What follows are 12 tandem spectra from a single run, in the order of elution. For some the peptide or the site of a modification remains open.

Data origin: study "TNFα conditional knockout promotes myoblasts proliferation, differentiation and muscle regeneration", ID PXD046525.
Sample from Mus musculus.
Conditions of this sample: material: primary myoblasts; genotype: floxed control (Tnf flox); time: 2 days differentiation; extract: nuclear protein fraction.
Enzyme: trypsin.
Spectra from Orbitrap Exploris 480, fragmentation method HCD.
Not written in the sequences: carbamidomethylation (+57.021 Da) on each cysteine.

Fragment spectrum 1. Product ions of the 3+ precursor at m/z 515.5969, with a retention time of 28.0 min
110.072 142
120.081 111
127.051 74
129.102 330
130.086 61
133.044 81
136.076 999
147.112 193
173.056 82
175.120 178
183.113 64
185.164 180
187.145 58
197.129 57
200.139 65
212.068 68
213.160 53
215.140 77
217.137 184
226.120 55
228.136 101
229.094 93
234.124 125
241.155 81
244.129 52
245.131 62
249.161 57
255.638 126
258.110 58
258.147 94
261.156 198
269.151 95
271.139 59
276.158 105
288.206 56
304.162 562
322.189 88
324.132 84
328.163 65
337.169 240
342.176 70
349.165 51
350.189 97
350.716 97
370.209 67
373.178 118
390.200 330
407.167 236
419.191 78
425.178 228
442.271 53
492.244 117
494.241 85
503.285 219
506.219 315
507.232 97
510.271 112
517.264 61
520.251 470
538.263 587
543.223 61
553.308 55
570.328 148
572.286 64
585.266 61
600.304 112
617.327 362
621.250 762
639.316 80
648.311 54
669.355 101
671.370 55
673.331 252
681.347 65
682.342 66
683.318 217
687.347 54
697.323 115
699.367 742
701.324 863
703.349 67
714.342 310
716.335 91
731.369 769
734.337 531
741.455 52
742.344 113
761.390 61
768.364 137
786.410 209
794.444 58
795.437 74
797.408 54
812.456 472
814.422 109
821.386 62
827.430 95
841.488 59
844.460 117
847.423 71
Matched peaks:
147.112  y(1) +K
276.158  y(2) +E
390.200  y(3) +N
503.285  y(4) +L
617.327  y(5) +N
731.369  y(6) +N
844.460  y(7) +I
324.132  b(3) +AN(+0.98)H
425.178  b(4) +T
538.263  b(5) +I
701.324  b(6) +Y
814.422  b(7) +I
129.102  y(1)-H2O
130.086  y(1)-NH3
258.147  y(2)-H2O
373.178  y(3)-NH3
600.304  y(5)-NH3
714.342  y(6)-NH3
827.430  y(7)-NH3
407.167  b(4)-H2O
520.251  b(5)-H2O
683.318  b(6)-H2O
510.271  a(5)
673.331  a(6)
187.145  TI-CO internal
197.129  TI-H2O internal
200.139  IN-CO internal
215.140  TI internal
228.136  IN internal
229.094  NN internal
342.176  INN internal
110.072  immonium H
136.076  immonium Y
Likeliest peptide: AN(+0.98)HTIYINNLNEK (confidence 0.95)

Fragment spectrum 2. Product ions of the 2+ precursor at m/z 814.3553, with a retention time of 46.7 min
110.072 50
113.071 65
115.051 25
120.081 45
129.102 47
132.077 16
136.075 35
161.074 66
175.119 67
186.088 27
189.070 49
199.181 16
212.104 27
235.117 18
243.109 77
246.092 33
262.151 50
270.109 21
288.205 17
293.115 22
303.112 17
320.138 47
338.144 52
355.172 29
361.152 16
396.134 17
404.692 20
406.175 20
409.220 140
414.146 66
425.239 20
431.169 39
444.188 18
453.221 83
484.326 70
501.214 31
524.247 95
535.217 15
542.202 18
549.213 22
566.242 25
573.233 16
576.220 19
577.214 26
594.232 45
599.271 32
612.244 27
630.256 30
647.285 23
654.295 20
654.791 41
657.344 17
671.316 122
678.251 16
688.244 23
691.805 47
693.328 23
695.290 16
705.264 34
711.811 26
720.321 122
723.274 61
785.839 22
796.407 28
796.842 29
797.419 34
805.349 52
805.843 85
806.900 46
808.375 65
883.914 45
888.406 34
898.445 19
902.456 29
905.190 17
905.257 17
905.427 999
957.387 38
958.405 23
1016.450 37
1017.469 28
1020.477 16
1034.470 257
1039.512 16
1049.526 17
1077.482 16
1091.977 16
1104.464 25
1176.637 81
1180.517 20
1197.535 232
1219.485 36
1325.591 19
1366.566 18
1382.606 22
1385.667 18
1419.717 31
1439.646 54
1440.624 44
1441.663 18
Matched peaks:
175.119  y(1) +R
262.151  y(2) +S
409.220  y(3) +F
524.247  y(4) +D
671.316  y(5) +F
808.375  y(6) +H
905.427  y(7) +P
453.221  y(7)++
1034.470  y(8) +E
1197.535  y(9) +Y
599.271  y(9)++
1325.591  y(10) +Q
1382.606  y(11) +G
691.805  y(11)++
1439.646  y(12) +G
720.321  y(12)++
785.839  y(13)++ +M
189.070  b(2) +GM
246.092  b(3) +G
303.112  b(4) +G
431.169  b(5) +Q
594.232  b(6) +Y
723.274  b(7) +E
957.387  b(9) +PH
1104.464  b(10) +F
1219.485  b(11) +D
1366.566  b(12) +F
654.295  y(5)-NH3
888.406  y(7)-NH3
1016.450  y(8)-H2O
1180.517  y(9)-NH3
654.791  y(10)-NH3++
711.811  y(12)-NH3++
414.146  b(5)-NH3
576.220  b(6)-H2O
577.214  b(6)-NH3
705.264  b(7)-H2O
161.074  a(2)
566.242  a(6)
805.349  parent-H2O++
805.843  parent-NH3++
115.051  GG internal
186.088  GQ internal
235.117  PH internal
243.109  GGQ internal
293.115  YE internal
406.175  GGQY internal
110.072  immonium H
120.081  immonium F
136.075  immonium Y
Likeliest peptide: GMGGQYEPHFDFSR (confidence 0.99)

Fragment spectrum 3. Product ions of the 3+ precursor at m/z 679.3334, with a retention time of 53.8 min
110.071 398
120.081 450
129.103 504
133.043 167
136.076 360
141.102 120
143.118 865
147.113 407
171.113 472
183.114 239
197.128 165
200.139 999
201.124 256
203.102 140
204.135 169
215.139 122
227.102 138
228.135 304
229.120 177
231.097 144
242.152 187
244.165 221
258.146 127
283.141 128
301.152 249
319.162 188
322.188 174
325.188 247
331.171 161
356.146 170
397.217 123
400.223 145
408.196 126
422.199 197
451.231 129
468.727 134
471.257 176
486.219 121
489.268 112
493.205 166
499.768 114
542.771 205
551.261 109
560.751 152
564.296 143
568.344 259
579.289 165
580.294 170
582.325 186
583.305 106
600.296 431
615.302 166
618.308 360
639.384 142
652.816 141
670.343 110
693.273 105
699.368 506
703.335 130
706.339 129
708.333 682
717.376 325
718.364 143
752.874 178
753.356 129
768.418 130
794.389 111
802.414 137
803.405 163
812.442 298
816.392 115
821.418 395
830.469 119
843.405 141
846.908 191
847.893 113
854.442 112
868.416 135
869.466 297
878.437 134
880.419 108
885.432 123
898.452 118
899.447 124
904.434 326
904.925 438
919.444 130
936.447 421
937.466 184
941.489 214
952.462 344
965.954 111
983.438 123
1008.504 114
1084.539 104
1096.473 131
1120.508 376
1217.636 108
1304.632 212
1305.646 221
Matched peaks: none
Likeliest peptide: no reliable match

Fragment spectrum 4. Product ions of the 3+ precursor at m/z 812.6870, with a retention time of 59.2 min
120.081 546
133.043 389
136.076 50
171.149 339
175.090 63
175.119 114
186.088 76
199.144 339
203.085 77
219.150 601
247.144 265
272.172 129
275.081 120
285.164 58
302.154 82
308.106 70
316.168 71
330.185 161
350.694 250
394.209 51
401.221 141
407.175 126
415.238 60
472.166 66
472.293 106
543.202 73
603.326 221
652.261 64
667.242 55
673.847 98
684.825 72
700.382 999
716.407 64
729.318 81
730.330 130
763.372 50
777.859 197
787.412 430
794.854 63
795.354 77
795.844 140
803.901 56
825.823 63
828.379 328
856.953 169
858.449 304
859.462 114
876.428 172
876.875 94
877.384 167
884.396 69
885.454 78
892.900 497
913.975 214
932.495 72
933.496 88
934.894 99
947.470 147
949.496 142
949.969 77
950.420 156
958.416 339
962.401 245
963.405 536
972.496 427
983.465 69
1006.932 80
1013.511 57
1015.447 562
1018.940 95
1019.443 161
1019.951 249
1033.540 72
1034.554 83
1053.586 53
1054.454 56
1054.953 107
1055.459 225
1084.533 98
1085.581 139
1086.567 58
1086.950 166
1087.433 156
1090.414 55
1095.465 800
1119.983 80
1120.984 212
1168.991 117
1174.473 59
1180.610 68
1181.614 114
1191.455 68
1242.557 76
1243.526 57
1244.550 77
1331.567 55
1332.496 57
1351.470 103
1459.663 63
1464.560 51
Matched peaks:
175.119  y(1) +R
272.172  y(2) +P
472.293  y(4) +TV
603.326  y(5) +M
700.382  y(6) +P
350.694  y(6)++
787.412  y(7) +S
394.209  y(7)++
858.449  y(8) +A
972.496  y(9) +N
1085.581  y(10) +I
777.859  y(14)++
828.379  y(15)++ +T
892.900  y(16)++ +E
958.416  y(17)++ +M
1015.447  y(18)++ +N
1095.465  y(19)++ +C
1168.991  y(20)++ +F
247.144  b(2) +VF
407.175  b(3) +C
652.261  b(5) +NM
1191.455  b(10)
1351.470  b(11) +C
1464.560  b(12) +I
884.396  y(16)-NH3++
1006.932  y(18)-NH3++
1086.950  y(19)-NH3++
219.150  a(2)
186.088  NA internal
275.081  CN internal
308.106  FC internal
120.081  immonium F
133.043  immonium C(cam)
Likeliest peptide: VFCNMETGETCINASPMTVPR + a sodium ion in place of a proton (+21.982 Da) (site open) (confidence 0.90)

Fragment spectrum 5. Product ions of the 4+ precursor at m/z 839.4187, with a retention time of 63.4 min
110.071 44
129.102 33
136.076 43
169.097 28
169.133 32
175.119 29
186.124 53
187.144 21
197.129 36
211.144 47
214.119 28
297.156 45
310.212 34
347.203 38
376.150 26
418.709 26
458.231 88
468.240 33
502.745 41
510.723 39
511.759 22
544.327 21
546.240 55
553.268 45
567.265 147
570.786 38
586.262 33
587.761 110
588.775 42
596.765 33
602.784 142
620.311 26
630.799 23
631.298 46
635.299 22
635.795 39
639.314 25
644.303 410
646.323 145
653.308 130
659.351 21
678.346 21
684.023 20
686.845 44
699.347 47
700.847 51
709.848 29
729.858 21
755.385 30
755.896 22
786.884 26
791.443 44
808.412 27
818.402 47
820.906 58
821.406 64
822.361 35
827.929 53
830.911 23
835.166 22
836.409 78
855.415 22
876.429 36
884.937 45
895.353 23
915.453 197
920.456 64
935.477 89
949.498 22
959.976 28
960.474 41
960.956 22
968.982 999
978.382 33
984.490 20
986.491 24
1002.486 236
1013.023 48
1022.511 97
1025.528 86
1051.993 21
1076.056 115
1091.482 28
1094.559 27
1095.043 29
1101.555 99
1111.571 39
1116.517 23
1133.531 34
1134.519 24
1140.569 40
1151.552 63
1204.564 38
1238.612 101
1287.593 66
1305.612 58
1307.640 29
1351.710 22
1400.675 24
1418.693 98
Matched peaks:
175.119  y(1) +R
347.203  y(3) +TA
818.402  y(8)
915.453  y(9) +P
458.231  y(9)++
1002.486  y(10) +S
1101.555  y(11) +V
1238.612  y(12) +H
1351.710  y(13) +L
755.385  y(15)++ +SA
820.906  y(16)++ +M
884.937  y(17)++ +Q
920.456  y(18)++ +A
968.982  y(19)++ +P
646.323  y(19)+++
1025.528  y(20)++ +L
684.023  y(20)+++
1076.056  y(21)++ +T
1111.571  y(22)++ +A
786.884  y(31)++++
211.144  b(2) +LP
310.212  b(3) +V
544.327  b(5) +PH
659.351  b(6) +N(+0.98)
502.745  b(10)++
1133.531  b(11) +E
567.265  b(11)++
1204.564  b(12) +A
602.784  b(12)++
1305.612  b(13) +T
653.308  b(13)++
1418.693  b(14) +L
709.848  b(14)++
876.429  y(17)-NH3++
959.976  y(19)-H2O++
960.474  y(19)-NH3++
699.347  b(7)-NH3
1287.593  b(13)-H2O
644.303  b(13)-H2O++
1400.675  b(14)-H2O
700.847  b(14)-H2O++
835.166  parent-NH3++++
169.097  PA internal
169.133  PV-CO internal
197.129  PV internal
297.156  PAQ internal
586.262  PAQMSA internal
110.071  immonium H
821.406  y(16)++ iso1
Likeliest peptide: LPVPHN(+0.98)GSSNEATLPAQMSALHVSPPTSADTAR (confidence 0.95)

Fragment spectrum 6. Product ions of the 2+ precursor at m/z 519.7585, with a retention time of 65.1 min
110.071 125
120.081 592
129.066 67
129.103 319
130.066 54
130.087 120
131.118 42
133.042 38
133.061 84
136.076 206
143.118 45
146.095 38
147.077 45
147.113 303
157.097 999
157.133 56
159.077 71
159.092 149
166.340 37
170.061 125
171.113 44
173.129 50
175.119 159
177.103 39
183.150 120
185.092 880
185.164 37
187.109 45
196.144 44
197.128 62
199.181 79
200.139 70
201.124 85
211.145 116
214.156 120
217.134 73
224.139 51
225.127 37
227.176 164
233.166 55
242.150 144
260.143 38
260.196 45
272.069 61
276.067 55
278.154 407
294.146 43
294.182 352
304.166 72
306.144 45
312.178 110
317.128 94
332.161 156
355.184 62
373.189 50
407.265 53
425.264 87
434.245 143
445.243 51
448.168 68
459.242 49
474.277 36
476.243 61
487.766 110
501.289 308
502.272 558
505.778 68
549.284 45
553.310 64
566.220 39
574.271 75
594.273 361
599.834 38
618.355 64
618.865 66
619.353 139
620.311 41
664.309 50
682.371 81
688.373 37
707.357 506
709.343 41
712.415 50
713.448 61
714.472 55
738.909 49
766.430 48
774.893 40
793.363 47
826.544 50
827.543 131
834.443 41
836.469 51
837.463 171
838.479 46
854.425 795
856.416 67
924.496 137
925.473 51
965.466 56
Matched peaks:
147.113  y(1) +K
278.154  y(2) +M
434.245  y(4) +GV
594.273  y(5) +C
707.357  y(6) +L
854.425  y(7) +F
925.473  y(8) +A
185.092  b(2) +(+26.02)-SA
332.161  b(3) +F
445.243  b(4) +L
129.103  y(1)-H2O
130.087  y(1)-NH3
260.143  y(2)-H2O
157.097  a(2)
304.166  a(3)
317.128  CGV internal
448.168  CGVM internal
120.081  immonium F
133.042  immonium C(cam)
Likeliest peptide: (+26.02)-SAFLCGVMK (confidence 0.80)

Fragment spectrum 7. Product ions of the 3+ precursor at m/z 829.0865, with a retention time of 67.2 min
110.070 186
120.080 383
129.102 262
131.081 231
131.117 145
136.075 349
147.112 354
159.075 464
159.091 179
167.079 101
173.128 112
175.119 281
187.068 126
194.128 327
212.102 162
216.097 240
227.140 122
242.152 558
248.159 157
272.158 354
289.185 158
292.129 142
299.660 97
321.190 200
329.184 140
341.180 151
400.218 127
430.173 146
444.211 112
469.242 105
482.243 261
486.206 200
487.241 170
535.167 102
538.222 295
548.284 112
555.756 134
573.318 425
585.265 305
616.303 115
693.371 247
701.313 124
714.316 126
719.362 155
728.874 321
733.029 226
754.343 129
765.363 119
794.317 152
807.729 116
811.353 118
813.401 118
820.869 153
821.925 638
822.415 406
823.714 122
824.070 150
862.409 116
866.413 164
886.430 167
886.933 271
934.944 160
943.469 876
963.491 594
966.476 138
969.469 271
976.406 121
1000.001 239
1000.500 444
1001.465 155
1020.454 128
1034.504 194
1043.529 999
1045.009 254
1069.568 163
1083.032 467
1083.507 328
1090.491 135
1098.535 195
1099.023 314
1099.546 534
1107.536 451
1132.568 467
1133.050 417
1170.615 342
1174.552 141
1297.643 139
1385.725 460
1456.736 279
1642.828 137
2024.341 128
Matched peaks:
147.112  y(1) +K
248.159  y(2) +T
573.318  y(5) +PEV
1069.568  y(10)
1170.615  y(11) +T
1385.725  y(13) +SQ
693.371  y(13)++
1456.736  y(14) +A
728.874  y(14)++
1642.828  y(15) +W
821.925  y(15)++
886.430  y(16)++ +E
943.469  y(17)++ +N
1000.001  y(18)++ +I
1043.529  y(19)++ +S
1107.536  y(20)++ +Q
159.075  b(2) +SA
272.158  b(3) +L
400.218  b(4) +Q
487.241  b(5) +S
129.102  y(1)-H2O
813.401  y(15)-NH3++
934.944  y(17)-NH3++
1034.504  y(19)-H2O++
1098.535  y(20)-H2O++
1099.023  y(20)-NH3++
469.242  b(5)-H2O
1083.507  b(10)-NH3
1297.643  b(12)-H2O
131.081  a(2)
216.097  QS internal
159.091  immonium W
886.933  y(16)++ iso1
1000.500  y(18)++ iso1
Likeliest peptide: SALQSINEWASQTT(-18.01)DGKLPEVTK (confidence 0.50); alternatively SALQSINEWASQTTD(-18.01)GKLPEVTK (confidence 0.25); alternatively SALQSINEWASQT(-18.01)TDGKLPEVTK (confidence 0.10)
The site of the modification is ambiguous.

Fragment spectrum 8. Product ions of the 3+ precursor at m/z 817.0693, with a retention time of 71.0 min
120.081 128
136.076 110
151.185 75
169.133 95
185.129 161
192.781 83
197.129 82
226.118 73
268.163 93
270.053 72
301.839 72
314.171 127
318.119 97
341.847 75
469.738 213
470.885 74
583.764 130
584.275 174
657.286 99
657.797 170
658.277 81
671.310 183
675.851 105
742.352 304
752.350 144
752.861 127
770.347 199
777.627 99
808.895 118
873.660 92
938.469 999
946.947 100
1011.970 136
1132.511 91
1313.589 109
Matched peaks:
584.275  y(6)
671.310  y(7) +S
742.352  y(8) +A
938.469  y(10) +PV
469.738  y(10)++
770.347  b(6)
583.764  b(10)++
1313.589  b(11) +F
657.286  b(11)++
752.350  b(6)-H2O
169.133  VP-CO internal
197.129  VP internal
268.163  PVA internal
120.081  immonium F
Likeliest peptide: FNEEHIPDSPFVVPVASPS(-18.01)GDAR (confidence 0.20); alternatively FNEEHIPDSPFVVPVASPSGD(-18.01)AR (confidence 0.15)
The site of the modification is ambiguous.

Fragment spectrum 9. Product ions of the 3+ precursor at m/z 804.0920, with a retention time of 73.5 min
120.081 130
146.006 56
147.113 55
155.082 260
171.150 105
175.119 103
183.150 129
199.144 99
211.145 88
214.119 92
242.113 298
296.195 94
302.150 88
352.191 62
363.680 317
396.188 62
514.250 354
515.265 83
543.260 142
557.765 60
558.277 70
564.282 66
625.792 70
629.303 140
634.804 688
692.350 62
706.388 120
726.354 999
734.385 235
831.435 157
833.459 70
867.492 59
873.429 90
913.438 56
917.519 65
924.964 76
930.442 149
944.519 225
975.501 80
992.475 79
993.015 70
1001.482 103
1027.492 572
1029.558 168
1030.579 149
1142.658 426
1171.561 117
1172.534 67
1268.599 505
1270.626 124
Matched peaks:
175.119  y(1) +R
629.303  y(6)
726.354  y(7) +P
363.680  y(7)++
873.429  y(8) +F
930.442  y(9) +G
1027.492  y(10) +P
514.250  y(10)++
557.765  y(11)++ +S
1171.561  y(12) +G
1268.599  y(13) +P
634.804  y(13)++
1001.482  y(22)++
199.144  b(2) +VV
296.195  b(3) +P
1029.558  b(12)
1142.658  b(13) +L
625.792  y(13)-H2O++
992.475  y(22)-H2O++
171.150  a(2)
155.082  GP internal
183.150  PL-CO internal
211.145  PL internal
242.113  PGS internal
302.150  PGF internal
396.188  PGSPG internal
120.081  immonium F
Likeliest peptide: VVPLP(+15.99)GPPGAAGLPGSPGFPGPQGDR (confidence 0.35); alternatively VVPLPGPP(+15.99)GAAGLPGSPGFPGPQGDR (confidence 0.35)
The site of the modification is ambiguous.

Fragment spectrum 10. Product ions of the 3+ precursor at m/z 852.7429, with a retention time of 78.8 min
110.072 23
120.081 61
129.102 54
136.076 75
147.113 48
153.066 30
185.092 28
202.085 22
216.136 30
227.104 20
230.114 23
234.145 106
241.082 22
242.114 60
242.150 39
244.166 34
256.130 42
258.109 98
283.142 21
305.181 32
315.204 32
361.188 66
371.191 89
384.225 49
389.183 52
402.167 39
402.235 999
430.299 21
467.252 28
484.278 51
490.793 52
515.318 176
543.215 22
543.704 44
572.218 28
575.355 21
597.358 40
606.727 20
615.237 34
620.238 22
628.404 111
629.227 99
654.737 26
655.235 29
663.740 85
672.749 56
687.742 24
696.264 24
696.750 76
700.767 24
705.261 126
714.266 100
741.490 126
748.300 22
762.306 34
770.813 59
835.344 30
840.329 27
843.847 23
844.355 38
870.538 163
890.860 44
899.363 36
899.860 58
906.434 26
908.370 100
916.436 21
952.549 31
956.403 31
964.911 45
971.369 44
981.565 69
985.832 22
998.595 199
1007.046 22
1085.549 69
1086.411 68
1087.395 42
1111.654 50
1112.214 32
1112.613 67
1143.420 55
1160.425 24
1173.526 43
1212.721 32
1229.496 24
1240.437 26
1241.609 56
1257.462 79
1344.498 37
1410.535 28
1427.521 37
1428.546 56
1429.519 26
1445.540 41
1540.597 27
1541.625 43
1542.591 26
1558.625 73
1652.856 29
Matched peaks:
147.113  y(1) +K
234.145  y(2) +S
305.181  y(3) +A
402.235  y(4) +P
515.318  y(5) +I
628.404  y(6) +L
741.490  y(7) +L
870.538  y(8) +E
998.595  y(9) +Q
1212.721  y(11) +TI
840.329  b(8)
971.369  b(9) +M
1086.411  b(10) +D
543.704  b(10)++
1143.420  b(11) +G
572.218  b(11)++
1257.462  b(12) +N
629.227  b(12)++
1344.498  b(13) +S
672.749  b(13)++
1445.540  b(14) +T
1558.625  b(15) +I
843.847  b(16)++ +Q
908.370  b(17)++ +E
964.911  b(18)++ +L
129.102  y(1)-H2O
216.136  y(2)-H2O
384.225  y(4)-H2O
981.565  y(9)-NH3
490.793  y(9)-H2O++
1240.437  b(12)-NH3
620.238  b(12)-H2O++
663.740  b(13)-H2O++
1427.521  b(14)-H2O
714.266  b(14)-H2O++
1540.597  b(15)-H2O
770.813  b(15)-H2O++
835.344  b(16)-NH3++
899.363  b(17)-H2O++
899.860  b(17)-NH3++
956.403  b(18)-NH3++
242.114  a(3)
202.085  NS internal
230.114  QE-CO internal
242.150  IQ internal
256.130  PAS internal
258.109  QE internal
371.191  IQE internal
484.278  IQEL internal
110.072  immonium H
120.081  immonium F
844.355  b(16)++ iso1
Likeliest peptide: N(+0.98)GPGFHNDMDGNSTIQELLIPASK (confidence 0.90); alternatively NGPGFHN(+0.98)DMDGNSTIQELLIPASK (confidence 0.05)
The site of the modification is ambiguous.

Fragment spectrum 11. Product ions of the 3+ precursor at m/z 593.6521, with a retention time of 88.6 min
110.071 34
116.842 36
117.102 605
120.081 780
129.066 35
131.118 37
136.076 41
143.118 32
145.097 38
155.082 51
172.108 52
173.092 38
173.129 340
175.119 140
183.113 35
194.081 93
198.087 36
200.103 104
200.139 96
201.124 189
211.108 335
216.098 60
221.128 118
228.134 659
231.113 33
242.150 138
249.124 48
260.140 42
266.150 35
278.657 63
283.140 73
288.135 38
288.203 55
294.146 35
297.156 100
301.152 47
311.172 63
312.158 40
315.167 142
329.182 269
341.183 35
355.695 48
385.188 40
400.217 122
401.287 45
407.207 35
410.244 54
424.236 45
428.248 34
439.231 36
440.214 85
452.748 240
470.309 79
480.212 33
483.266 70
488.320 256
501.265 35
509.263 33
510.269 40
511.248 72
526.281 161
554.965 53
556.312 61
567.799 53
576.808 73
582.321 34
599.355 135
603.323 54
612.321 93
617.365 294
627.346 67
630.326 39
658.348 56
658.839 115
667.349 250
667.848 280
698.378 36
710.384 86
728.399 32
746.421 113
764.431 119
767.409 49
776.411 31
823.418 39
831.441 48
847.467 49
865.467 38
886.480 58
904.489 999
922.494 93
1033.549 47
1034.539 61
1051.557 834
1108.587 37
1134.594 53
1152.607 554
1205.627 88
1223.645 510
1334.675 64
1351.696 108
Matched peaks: none
Likeliest peptide: none found

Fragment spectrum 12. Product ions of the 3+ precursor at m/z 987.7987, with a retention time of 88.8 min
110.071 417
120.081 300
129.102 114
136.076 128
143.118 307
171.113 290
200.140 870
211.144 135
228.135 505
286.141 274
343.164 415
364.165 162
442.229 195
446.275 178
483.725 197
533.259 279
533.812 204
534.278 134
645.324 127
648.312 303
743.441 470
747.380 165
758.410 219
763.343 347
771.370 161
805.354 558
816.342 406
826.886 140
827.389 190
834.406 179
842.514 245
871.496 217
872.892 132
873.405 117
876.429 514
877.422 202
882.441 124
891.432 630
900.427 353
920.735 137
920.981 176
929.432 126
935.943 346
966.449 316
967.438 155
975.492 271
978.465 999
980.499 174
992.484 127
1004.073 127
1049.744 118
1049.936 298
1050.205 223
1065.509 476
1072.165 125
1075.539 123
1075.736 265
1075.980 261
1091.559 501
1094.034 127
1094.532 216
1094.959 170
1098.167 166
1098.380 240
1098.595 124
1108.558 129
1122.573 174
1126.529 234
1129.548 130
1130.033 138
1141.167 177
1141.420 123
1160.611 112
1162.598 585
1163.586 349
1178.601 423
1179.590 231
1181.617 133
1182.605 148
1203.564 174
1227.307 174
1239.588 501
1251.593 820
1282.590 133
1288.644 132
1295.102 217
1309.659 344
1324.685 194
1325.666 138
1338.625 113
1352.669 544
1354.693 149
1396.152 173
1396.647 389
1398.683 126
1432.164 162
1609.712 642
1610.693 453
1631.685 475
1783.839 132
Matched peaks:
364.165  y(3) +CGK
534.278  y(5) +GL
648.312  y(6) +N
763.343  y(7) +D
876.429  y(8) +L
975.492  y(9) +V
1122.573  y(10) +F
1282.590  y(11) +C
1631.685  y(14) +PD(+21.98)D
816.342  y(14)++
872.892  y(15)++ +I
929.432  y(16)++ +L
1129.548  y(20)++
1251.593  y(22)++ +PF
1295.102  y(23)++ +S
1338.625  y(24)++ +S
1396.152  y(25)++ +D
171.113  b(2) +VA
286.141  b(3) +D
129.102  y(1)-H2O
143.118  a(2)
343.164  LDN internal
442.229  VLDN internal
645.324  PFASEL internal
120.081  immonium F
1396.647  y(25)++ iso1
Likeliest peptide: VADSSPFASELLIPDDCFVLDNGLCGK with a sodium ion in place of a proton (+21.982 Da) (unlocalised) (confidence 0.90)